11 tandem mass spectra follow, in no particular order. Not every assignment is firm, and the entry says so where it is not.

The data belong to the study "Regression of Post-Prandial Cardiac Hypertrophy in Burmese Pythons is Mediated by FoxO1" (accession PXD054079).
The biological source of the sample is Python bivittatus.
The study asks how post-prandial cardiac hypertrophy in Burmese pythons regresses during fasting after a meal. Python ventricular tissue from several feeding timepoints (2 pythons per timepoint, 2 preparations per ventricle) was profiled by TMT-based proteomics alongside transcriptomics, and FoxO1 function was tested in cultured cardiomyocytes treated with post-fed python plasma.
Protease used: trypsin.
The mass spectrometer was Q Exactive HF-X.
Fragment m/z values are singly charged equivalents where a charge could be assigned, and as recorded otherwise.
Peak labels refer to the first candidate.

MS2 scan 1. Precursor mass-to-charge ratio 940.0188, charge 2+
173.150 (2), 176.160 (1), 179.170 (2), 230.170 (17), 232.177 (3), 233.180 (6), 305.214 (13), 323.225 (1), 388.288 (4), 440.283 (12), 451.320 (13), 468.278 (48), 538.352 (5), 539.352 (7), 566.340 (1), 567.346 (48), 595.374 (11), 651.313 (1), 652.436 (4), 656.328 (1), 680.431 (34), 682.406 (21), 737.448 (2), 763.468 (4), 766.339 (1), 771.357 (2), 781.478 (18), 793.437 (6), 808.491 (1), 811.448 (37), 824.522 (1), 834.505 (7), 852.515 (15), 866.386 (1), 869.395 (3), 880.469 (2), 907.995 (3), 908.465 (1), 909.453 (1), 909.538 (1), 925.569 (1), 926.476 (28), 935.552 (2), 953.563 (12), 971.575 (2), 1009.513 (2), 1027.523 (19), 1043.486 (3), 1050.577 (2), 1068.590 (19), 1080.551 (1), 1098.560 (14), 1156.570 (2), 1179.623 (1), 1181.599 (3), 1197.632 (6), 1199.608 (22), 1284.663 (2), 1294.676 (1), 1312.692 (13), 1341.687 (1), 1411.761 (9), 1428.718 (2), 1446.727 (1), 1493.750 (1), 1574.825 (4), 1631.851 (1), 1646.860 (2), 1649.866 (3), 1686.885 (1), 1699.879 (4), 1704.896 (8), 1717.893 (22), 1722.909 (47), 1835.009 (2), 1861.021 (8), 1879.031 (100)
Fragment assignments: 451.320 (y1 +K[TMTpro]) | 538.352 (y2 +S) | 595.374 (y3 +G) | 682.406 (y4 +S) | 811.448 (y5 +E) | 926.476 (y6 +N[Deamidated]) | 1027.523 (y7 +T) | 1098.560 (y8 +A) | 1199.608 (y9 +T) | 1312.692 (y10 +I) | 1411.761 (y11 +V) | 468.278 (b1 +[TMTpro]-Y) | 567.346 (b2 +V) | 680.431 (b3 +I) | 781.478 (b4 +T) | 852.515 (b5 +A) | 953.563 (b6 +T) | 1068.590 (b7 +N[Deamidated]) | 1197.632 (b8 +E) | 1284.663 (b9 +S) | 1341.687 (b10 +G) | 1428.718 (b11 +S) | 793.437 (y5-H2O) | 908.465 (y6-H2O) | 909.453 (y6-NH3) | 1009.513 (y7-H2O) | 1080.551 (y8-H2O) | 1181.599 (y9-H2O) | 1294.676 (y10-H2O) | 763.468 (b4-H2O) | 834.505 (b5-H2O) | 935.552 (b6-H2O) | 1050.577 (b7-H2O) | 1179.623 (b8-H2O) | 440.283 (a1) | 539.352 (a2) | 652.436 (a3) | 824.522 (a5) | 925.569 (a6) | 1879.031 (parent) | 305.214 (whole tag)
Top candidate: [TMTpro]-YVITATN[Deamidated]ESGSK[TMTpro] 99%
Calculated mass: 1878.0232 Da; Backbone bonds with an ion: 11 of 11; Source protein: Titin (TTN, A0A9F5I8Y1)

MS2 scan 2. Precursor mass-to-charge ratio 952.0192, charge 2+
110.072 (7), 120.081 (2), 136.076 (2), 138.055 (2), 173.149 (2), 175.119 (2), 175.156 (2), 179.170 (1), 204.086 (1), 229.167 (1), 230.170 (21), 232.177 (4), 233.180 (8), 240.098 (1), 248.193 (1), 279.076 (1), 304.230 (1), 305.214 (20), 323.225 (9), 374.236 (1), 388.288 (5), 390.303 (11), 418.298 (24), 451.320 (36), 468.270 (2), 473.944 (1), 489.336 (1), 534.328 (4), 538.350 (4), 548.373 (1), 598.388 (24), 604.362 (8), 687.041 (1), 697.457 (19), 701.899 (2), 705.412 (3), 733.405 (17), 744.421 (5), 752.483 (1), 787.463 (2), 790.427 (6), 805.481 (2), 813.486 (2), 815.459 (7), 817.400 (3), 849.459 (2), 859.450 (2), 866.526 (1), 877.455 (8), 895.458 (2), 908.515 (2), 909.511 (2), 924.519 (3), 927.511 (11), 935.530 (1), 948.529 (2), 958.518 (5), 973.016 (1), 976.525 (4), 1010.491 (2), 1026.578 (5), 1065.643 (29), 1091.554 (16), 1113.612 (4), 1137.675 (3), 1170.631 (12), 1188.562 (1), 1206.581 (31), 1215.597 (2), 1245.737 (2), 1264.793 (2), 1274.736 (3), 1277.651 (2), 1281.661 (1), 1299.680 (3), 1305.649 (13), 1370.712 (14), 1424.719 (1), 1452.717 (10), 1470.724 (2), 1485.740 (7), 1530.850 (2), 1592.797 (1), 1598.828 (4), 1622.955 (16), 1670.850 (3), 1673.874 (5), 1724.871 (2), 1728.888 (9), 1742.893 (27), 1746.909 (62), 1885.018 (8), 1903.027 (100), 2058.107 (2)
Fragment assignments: 451.320 (y1 +K[TMTpro]) | 598.388 (y2 +F) | 697.457 (y3 +V) | 927.511 (y5 +DD) | 1026.578 (y6 +V) | 1113.612 (y7 +S) | 1170.631 (y8 +G) | 1299.680 (y9 +E) | 1370.712 (y10 +A) | 1485.740 (y11 +N[Deamidated]) | 418.298 (b1 +[TMTpro]-I) | 604.362 (b3 +N[Deamidated]A) | 733.405 (b4 +E) | 790.427 (b5 +G) | 877.455 (b6 +S) | 976.525 (b7 +V) | 1091.554 (b8 +D) | 1206.581 (b9 +D) | 1305.649 (b10 +V) | 1452.717 (b11 +F) | 1281.661 (y9-H2O) | 859.450 (b6-H2O) | 958.518 (b7-H2O) | 1188.562 (b9-H2O) | 390.303 (a1) | 705.412 (a4) | 849.459 (a6) | 948.529 (a7) | 1277.651 (a10) | 1424.719 (a11) | 1903.027 (parent) | 120.081 (F immonium) | 305.214 (whole tag)
Top candidate: [TMTpro]-IN[Deamidated]AEGSVDDVFK[TMTpro] 99%
Calculated mass: 1902.0232 Da; Backbone bonds with an ion: 11 of 11; Source protein: Adenylate kinase isoenzyme 1 (AK1, A0A9F2R323)

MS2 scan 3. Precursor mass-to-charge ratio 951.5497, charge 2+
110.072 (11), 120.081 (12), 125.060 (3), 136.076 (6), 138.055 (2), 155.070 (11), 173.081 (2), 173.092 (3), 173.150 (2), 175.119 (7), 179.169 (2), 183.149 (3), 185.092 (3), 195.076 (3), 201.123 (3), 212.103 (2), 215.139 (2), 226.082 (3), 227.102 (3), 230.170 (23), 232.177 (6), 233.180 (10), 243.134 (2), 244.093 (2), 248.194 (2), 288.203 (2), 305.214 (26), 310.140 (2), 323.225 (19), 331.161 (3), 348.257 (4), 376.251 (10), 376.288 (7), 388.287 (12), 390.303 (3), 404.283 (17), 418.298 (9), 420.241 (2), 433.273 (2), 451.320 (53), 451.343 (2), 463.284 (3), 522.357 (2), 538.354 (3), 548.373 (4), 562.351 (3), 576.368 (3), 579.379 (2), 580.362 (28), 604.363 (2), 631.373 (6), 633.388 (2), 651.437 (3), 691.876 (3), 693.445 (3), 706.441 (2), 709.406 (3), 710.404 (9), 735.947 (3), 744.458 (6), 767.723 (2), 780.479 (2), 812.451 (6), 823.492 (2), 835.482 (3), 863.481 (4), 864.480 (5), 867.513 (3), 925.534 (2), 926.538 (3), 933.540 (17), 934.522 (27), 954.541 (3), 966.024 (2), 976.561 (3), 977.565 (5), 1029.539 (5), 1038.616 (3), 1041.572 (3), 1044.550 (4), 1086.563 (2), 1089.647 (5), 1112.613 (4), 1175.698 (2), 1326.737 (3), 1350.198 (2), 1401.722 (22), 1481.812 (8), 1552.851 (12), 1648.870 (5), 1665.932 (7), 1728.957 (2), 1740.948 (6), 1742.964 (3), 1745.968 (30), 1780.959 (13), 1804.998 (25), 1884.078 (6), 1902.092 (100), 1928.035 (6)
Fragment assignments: 451.320 (y1 +K[TMTpro]) | 812.451 (y4 +TEM) | 925.534 (y5 +L) | 1038.616 (y6 +I) | 376.251 (b1 +[TMTpro]-A) | 463.284 (b2 +S) | 576.368 (b3 +L) | 633.388 (b4 +G) | 863.481 (b6 +TE) | 976.561 (b7 +I) | 1089.647 (b8 +L) | 348.257 (a1) | 548.373 (a3) | 835.482 (a6) | 305.214 (whole tag) | 864.480 (b6 13C) | 926.538 (y5 13C) | 977.565 (b7 13C)
Top candidate: [TMTpro]-ASLGTEILTEMK[TMTpro] isolated at M+1 50%; else [TMTpro]-ASLGTEILTMEK[TMTpro] isolated at M+1 40%
The order of two neighbouring residues is in doubt.

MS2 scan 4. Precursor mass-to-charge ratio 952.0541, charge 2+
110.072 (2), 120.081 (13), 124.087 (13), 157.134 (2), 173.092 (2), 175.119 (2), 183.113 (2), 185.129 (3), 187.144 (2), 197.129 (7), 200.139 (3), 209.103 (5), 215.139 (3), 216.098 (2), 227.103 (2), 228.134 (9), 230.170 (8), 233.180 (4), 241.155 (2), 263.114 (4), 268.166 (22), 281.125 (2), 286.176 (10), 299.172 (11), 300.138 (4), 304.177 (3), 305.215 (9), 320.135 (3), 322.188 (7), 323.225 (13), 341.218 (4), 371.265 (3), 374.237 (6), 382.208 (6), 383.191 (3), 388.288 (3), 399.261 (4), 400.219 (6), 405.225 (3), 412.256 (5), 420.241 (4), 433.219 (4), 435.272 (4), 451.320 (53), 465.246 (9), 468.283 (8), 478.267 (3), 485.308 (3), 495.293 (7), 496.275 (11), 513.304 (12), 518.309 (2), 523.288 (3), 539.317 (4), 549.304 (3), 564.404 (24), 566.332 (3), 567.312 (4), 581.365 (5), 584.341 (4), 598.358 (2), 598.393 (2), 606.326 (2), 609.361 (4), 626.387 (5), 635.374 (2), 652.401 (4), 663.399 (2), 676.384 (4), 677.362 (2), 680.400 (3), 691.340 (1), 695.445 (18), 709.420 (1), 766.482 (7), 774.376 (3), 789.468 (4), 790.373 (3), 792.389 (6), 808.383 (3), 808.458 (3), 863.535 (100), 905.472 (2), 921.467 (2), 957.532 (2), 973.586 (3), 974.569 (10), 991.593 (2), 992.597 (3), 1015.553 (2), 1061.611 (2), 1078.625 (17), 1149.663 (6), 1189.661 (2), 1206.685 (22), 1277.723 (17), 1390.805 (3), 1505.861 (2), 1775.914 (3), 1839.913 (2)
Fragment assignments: 451.320 (y1 +K[TMTpro]) | 564.404 (y2 +I) | 695.445 (y3 +M) | 766.482 (y4 +A) | 863.535 (y5 +P) | 991.593 (y6 +Q) | 1078.625 (y7 +S) | 1149.663 (y8 +A) | 1206.685 (y9 +G) | 1277.723 (y10 +A) | 1390.805 (y11 +L) | 215.139 (b2 +IT) | 286.176 (b3 +A) | 399.261 (b4 +L) | 513.304 (b5 +N) | 626.387 (b6 +L) | 974.569 (y6-NH3) | 566.332 (y8-H2O++) | 1189.661 (y9-NH3) | 197.129 (b2-H2O) | 268.166 (b3-H2O) | 495.293 (b5-H2O) | 496.275 (b5-NH3) | 609.361 (b6-NH3) | 680.400 (b7-NH3) | 808.458 (b9-NH3) | 187.144 (a2) | 371.265 (a4) | 485.308 (a5) | 598.393 (a6) | 157.134 (internal AL-CO) | 173.092 (internal TA) | 185.129 (internal AL) | 200.139 (internal LN-CO) | 216.098 (internal SQ) | 228.134 (internal LN) | 299.172 (internal ALN) | 300.138 (internal PAM) | 341.218 (internal LNL) | 400.219 (internal TALN) | 412.256 (internal ALNL) | 305.215 (whole tag)
Top candidate: ITALNLAGASQPAMIK[TMTpro] 99%
Calculated mass: 1902.0933 Da; Backbone bonds with an ion: 14 of 15; Source protein: Myosin-binding protein C, cardiac-type (LOC103059827, A0A9F2QZM3)

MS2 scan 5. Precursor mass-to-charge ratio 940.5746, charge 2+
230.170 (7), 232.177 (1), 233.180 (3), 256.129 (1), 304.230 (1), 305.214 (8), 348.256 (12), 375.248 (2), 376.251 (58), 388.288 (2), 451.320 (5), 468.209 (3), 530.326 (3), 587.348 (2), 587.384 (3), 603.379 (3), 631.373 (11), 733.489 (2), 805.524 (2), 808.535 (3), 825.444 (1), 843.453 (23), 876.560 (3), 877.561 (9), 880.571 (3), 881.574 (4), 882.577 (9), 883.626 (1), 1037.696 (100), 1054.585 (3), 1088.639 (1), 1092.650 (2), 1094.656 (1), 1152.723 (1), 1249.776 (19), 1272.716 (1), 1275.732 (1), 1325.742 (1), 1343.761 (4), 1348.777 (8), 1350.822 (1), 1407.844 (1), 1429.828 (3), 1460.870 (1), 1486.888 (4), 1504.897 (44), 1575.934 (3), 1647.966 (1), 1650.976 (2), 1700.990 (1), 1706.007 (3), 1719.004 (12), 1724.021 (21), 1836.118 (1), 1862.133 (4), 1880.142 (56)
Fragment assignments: 451.320 (y1 +K[TMTpro]) | 1037.696 (y4 +K[TMTpro]PG) | 1152.723 (y5 +D) | 1407.844 (y8 +P[Oxidation]AA) | 1504.897 (y9 +P) | 376.251 (b1 +[TMTpro]-A) | 843.453 (b6) | 1429.828 (b9 +K[TMTpro]PG) | 587.384 (y3-H2O) | 603.379 (y6-H2O++) | 1486.888 (y9-H2O) | 825.444 (b6-H2O) | 348.256 (a1) | 1880.142 (parent) | 256.129 (internal P[Oxidation]AA) | 468.209 (internal PP[Oxidation]AAD) | 305.214 (whole tag)
Top candidate: [TMTpro]-APP[Oxidation]AADK[TMTpro]PGK[TMTpro] 70%

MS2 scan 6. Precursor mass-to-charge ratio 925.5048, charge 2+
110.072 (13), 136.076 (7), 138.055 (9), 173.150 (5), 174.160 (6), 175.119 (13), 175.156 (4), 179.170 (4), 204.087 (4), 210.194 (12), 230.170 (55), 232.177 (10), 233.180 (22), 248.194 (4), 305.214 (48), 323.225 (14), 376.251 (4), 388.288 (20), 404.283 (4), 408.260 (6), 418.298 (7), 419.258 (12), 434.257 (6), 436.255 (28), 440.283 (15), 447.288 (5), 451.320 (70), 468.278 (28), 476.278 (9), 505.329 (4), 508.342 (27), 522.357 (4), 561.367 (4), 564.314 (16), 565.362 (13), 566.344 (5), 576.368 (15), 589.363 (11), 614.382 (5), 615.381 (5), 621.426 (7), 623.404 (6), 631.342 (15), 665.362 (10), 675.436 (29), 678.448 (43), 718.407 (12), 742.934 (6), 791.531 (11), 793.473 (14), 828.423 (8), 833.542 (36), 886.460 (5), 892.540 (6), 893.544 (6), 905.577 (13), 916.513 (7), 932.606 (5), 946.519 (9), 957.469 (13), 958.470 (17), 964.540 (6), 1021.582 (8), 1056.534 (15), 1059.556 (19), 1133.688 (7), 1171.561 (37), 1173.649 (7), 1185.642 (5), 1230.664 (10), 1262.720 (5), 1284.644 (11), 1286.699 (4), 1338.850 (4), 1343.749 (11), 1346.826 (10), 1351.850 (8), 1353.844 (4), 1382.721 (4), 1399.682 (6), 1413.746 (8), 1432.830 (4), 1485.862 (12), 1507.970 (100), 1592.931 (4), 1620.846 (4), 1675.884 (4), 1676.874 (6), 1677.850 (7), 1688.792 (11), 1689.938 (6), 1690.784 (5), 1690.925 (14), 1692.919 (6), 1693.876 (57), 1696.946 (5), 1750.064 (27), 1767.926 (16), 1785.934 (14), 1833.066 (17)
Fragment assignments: 451.320 (y1 +K[TMTpro]) | 566.344 (y2 +D) | 964.540 (y5 +PW[Oxidation]V) | 1382.721 (y9) | 468.278 (b1 +[TMTpro]-Y) | 631.342 (b2 +Y) | 886.460 (b5 +PAS) | 1284.644 (b8 +PW[Oxidation]V) | 1399.682 (b9 +D) | 946.519 (y5-H2O) | 440.283 (a1) | 136.076 (Y immonium) | 305.214 (whole tag)
Top candidate: [TMTpro]-YYPASPW[Oxidation]VDK[TMTpro] 15%; else [TMTpro]-YYPASP[Oxidation]WVDK[TMTpro] 10%
The site of the modification is ambiguous.

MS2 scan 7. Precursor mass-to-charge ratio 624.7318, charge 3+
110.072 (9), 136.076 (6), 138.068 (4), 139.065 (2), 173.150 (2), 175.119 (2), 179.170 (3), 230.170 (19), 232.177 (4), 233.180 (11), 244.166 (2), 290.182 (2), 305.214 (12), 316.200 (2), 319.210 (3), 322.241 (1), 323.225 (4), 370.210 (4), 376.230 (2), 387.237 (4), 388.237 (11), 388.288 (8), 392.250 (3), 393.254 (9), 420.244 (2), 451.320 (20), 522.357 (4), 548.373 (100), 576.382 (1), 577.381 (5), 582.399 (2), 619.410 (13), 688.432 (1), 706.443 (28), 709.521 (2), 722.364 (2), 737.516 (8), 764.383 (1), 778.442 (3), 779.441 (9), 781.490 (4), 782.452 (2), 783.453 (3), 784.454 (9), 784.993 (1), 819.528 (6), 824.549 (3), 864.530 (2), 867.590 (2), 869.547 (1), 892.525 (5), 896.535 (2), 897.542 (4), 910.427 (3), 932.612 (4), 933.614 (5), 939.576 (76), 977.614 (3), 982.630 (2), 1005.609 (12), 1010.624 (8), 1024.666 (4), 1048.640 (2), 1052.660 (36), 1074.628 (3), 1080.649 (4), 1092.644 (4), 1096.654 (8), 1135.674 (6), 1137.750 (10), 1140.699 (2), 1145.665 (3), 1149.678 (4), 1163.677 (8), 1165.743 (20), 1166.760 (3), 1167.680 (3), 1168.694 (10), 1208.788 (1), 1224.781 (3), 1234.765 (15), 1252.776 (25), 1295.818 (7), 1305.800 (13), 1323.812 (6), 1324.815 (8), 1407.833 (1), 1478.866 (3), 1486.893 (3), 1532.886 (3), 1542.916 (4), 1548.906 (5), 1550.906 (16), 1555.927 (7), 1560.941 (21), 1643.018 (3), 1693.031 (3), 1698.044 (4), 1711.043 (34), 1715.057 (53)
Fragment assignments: 451.320 (y1 +K[TMTpro]) | 548.373 (y2 +P) | 619.410 (y3 +A) | 706.443 (y4 +S) | 819.528 (y5 +I) | 932.612 (y6 +L) | 737.516 (b1 +[TMTpro]-K[TMTpro]) | 824.549 (b2 +S) | 939.576 (b3 +D) | 1052.660 (b4 +L) | 1165.743 (b5 +I) | 1252.776 (b6 +S) | 1323.812 (b7 +A) | 688.432 (y4-H2O) | 1234.765 (b6-H2O) | 1305.800 (b7-H2O) | 709.521 (a1) | 1024.666 (a4) | 1137.750 (a5) | 1224.781 (a6) | 1295.818 (a7) | 305.214 (whole tag) | 933.614 (y6 13C) | 1324.815 (b7 13C)
Top candidate: [TMTpro]-K[TMTpro]SDLISAPK[TMTpro] isolated at M+1 99%
Calculated mass: 1870.1709 Da; Backbone bonds with an ion: 8 of 8; Source protein: Coronin (CORO1C, A0A9F2WEE3)

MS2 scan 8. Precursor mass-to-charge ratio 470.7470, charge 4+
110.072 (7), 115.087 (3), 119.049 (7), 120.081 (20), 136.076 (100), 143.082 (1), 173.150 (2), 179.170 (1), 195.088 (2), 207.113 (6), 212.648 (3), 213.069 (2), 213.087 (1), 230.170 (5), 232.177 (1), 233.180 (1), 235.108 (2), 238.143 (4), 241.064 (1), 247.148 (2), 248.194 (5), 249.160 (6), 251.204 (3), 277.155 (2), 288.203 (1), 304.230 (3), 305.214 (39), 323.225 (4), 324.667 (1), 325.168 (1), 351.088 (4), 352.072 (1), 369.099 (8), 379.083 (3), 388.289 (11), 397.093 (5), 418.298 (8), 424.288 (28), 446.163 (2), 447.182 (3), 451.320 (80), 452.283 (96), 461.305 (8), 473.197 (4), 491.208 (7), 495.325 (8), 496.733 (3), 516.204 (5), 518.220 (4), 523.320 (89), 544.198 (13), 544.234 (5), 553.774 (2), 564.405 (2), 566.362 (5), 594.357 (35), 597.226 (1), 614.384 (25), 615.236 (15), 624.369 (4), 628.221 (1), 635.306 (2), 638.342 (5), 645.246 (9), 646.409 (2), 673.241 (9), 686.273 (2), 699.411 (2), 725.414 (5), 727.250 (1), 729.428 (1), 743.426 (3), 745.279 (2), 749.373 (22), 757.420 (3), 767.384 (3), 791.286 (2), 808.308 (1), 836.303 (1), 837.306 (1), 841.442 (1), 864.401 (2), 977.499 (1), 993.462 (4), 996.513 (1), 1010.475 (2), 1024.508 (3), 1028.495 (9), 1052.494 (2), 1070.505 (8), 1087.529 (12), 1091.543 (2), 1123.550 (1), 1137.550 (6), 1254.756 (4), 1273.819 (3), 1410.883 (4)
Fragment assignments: 451.320 (y1 +K[TMTpro]) | 614.384 (y2 +Y) | 743.426 (y3 +E) | 1010.475 (y5 +E[Cation:Al]N) | 1123.550 (y6 +L) | 452.283 (b1 +[TMTpro]-F) | 523.320 (b2 +A) | 594.357 (b3 +A) | 757.420 (b4 +Y) | 1137.550 (b7 +LE[Cation:Al]N) | 725.414 (y3-H2O) | 496.733 (y5-H2O++) | 424.288 (a1) | 495.325 (a2) | 566.362 (a3) | 729.428 (a4) | 115.087 (internal AA-CO) | 143.082 (internal AA) | 207.113 (internal AY-CO) | 235.108 (internal AY) | 249.160 (internal YL-CO) | 277.155 (internal YL) | 379.083 (internal E[Cation:Al]NE-H2O) | 397.093 (internal E[Cation:Al]NE) | 544.198 (internal YLE[Cation:Al]N) | 120.081 (F immonium) | 136.076 (Y immonium) | 305.214 (whole tag)
Top candidate: [TMTpro]-FAAYLENEYK[TMTpro] plus an aluminium ion in place of three protons (+23.958 Da), site not determined 90%
Source protein: Alpha-1,4 glucan phosphorylase (PYGM, A0A9F5J0H7)

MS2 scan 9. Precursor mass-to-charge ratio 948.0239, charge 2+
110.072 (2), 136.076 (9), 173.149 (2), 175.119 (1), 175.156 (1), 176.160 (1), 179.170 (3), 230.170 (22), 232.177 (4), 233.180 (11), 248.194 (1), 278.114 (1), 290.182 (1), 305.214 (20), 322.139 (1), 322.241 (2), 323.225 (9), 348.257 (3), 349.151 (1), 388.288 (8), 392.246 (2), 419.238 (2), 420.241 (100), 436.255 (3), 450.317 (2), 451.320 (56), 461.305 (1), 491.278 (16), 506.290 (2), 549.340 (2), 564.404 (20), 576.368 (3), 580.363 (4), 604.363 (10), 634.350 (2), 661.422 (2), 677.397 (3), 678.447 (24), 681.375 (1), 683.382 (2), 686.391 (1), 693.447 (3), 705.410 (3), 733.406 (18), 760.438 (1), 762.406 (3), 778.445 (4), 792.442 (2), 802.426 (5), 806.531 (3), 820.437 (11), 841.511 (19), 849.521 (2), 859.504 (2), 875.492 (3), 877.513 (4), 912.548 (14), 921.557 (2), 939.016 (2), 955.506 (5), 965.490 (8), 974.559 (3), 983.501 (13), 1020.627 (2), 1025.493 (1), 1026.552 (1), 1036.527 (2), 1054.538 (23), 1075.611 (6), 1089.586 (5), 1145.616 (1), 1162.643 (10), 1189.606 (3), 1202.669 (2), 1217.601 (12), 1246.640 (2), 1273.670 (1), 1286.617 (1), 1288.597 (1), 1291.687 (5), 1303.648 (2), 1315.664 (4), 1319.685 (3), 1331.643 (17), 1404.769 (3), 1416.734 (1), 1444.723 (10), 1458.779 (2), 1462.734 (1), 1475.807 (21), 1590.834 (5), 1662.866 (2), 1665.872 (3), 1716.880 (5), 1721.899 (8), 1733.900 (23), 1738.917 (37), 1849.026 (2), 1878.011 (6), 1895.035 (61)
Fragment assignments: 451.320 (y1 +K[TMTpro]) | 564.404 (y2 +I) | 678.447 (y3 +N) | 841.511 (y4 +Y) | 912.548 (y5 +A) | 1075.611 (y6 +Y) | 1162.643 (y7 +S) | 1291.687 (y8 +E) | 1404.769 (y9 +L) | 1475.807 (y10 +A) | 420.241 (b1 +[TMTpro]-N[Deamidated]) | 491.278 (b2 +A) | 604.363 (b3 +L) | 733.406 (b4 +E) | 820.437 (b5 +S) | 983.501 (b6 +Y) | 1054.538 (b7 +A) | 1217.601 (b8 +Y) | 1331.643 (b9 +N) | 1444.723 (b10 +I) | 661.422 (y3-NH3) | 1145.616 (y7-NH3) | 1273.670 (y8-H2O) | 1458.779 (y10-NH3) | 802.426 (b5-H2O) | 965.490 (b6-H2O) | 1036.527 (b7-H2O) | 392.246 (a1) | 576.368 (a3) | 705.410 (a4) | 792.442 (a5) | 955.506 (a6) | 1189.606 (a8) | 1303.648 (a9) | 1416.734 (a10) | 939.016 (parent-H2O++) | 1895.035 (parent) | 278.114 (internal YN) | 322.139 (internal SYA) | 349.151 (internal AYN) | 136.076 (Y immonium) | 305.214 (whole tag)
Top candidate: [TMTpro]-N[Deamidated]ALESYAYNIK[TMTpro] 99%
Calculated mass: 1894.0333 Da; Backbone bonds with an ion: 10 of 10; Source protein: Heat shock-related 70 kDa protein 2 (HSPA2, A0A9F2WGJ4)

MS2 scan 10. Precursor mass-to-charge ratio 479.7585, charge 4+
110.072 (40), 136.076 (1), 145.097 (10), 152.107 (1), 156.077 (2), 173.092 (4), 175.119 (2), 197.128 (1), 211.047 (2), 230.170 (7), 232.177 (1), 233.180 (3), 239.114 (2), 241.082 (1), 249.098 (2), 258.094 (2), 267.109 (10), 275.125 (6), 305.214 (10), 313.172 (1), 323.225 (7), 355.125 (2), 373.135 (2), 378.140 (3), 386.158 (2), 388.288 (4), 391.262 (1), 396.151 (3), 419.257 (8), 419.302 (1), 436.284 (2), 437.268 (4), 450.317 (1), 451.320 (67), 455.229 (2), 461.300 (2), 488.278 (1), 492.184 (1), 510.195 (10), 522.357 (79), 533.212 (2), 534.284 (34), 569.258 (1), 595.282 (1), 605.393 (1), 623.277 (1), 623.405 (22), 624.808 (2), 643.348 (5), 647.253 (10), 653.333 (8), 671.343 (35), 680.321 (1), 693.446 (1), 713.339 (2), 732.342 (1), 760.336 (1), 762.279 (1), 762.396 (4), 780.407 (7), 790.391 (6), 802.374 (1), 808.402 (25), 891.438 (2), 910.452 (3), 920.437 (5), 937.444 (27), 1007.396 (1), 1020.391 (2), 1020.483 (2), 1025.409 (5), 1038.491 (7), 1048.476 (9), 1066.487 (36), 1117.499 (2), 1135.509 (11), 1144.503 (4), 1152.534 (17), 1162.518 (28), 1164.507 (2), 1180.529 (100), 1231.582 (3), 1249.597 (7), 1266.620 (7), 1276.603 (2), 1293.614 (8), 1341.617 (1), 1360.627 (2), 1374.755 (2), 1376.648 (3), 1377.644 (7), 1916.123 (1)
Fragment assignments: 451.320 (y1 +K[TMTpro]) | 522.357 (y2 +A) | 623.405 (y3 +T) | 419.257 (b1 +[TMTpro]-N) | 534.284 (b2 +N[Deamidated]) | 671.343 (b3 +H) | 808.402 (b4 +H) | 937.444 (b5 +E) | 1066.487 (b6 +E) | 1180.529 (b7 +N) | 1293.614 (b8 +I) | 605.393 (y3-H2O) | 653.333 (b3-H2O) | 790.391 (b4-H2O) | 1048.476 (b6-H2O) | 1162.518 (b7-H2O) | 1376.648 (b9-H2O) | 1377.644 (b9-NH3) | 391.262 (a1) | 643.348 (a3) | 780.407 (a4) | 1038.491 (a6) | 1152.534 (a7) | 145.097 (internal TA-CO) | 173.092 (internal TA) | 239.114 (internal HE-CO) | 249.098 (internal HE-H2O) | 267.109 (internal HE) | 275.125 (internal HH) | 355.125 (internal EEN-H2O) | 373.135 (internal EEN) | 378.140 (internal HEE-H2O) | 396.151 (internal HEE) | 510.195 (internal HEEN) | 533.212 (internal HHEE) | 110.072 (H immonium) | 305.214 (whole tag)
Top candidate: [TMTpro]-NN[Deamidated]HHEENITAK[TMTpro] 98%
Calculated mass: 1915.0045 Da; Backbone bonds with an ion: 10 of 10; Source protein: Spectrin alpha chain, non-erythrocytic 1 (SPTAN1, A0A9F2WB58)

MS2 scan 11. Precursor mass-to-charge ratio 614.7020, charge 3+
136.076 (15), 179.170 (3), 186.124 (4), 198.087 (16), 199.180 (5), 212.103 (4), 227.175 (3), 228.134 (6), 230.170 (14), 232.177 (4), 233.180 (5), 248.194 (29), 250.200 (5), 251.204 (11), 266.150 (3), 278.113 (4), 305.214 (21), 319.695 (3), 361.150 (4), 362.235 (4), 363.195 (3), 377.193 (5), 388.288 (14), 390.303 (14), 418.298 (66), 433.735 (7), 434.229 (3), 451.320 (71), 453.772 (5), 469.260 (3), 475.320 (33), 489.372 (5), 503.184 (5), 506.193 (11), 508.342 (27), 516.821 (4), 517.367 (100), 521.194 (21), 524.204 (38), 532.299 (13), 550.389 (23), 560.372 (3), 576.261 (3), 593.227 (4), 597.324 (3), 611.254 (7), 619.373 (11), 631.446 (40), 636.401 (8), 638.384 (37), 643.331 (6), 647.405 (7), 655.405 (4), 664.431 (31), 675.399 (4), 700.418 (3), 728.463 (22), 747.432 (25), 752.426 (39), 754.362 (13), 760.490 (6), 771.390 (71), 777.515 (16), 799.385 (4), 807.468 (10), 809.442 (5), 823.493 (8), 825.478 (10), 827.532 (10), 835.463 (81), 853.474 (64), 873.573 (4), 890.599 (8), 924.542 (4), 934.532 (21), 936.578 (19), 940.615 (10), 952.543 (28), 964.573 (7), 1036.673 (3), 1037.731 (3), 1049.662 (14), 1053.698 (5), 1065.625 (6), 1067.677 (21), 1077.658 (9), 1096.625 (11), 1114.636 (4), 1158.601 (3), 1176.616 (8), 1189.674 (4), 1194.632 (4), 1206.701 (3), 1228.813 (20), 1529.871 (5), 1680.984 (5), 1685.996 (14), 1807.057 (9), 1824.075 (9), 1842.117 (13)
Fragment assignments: 451.320 (y1 +K[TMTpro]) | 508.342 (y2 +G) | 636.401 (y3 +Q) | 1114.636 (y7) | 418.298 (b1 +[TMTpro]-I) | 517.367 (b2 +V) | 728.463 (b4 +PN) | 827.532 (b5 +V) | 940.615 (b6 +L) | 1053.698 (b7 +L) | 1206.701 (b8 +E[Cation:Al]) | 619.373 (y3-NH3) | 771.390 (y4-H2O) | 1096.625 (y7-H2O) | 1036.673 (b7-NH3) | 1189.674 (b8-NH3) | 390.303 (a1) | 489.372 (a2) | 305.214 (whole tag)
Top candidate: [TMTpro]-IVPNVLLEQGK[TMTpro] with an aluminium ion in place of three protons (+23.958 Da) (unlocalised) 90%
Source protein: Citrate synthase (CS, A0A9F2Q3X3)